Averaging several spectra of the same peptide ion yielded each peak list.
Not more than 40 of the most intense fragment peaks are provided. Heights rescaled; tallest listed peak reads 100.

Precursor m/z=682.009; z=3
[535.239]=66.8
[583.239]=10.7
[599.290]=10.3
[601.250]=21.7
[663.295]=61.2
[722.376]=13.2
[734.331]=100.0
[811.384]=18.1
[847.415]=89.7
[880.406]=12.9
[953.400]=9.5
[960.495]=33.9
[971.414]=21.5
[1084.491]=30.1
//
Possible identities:
1) EAGTNQPLC[+57.0215]IIIAQGESSR [90%]
Chemical formula: C84H142N26O31S
Intensity explained: 95%
Protein's organism: Zea mays
Stretches of unproven order: E1-Q6, P7-L8, G15-R19
Interpreted peaks: y5 = 535.239 | b6-H2O = 583.239 | b6 = 601.250 | y6 = 663.295 | y13²⁺ = 722.376 | y7 = 734.331 | b8 = 811.384 | y8 = 847.415 | b9-H2O = 953.400 | y9 = 960.495 | b9 = 971.414 | b10 = 1084.491

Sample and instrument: The sample under study is from Zea mays. Precursor fragmentation: CID.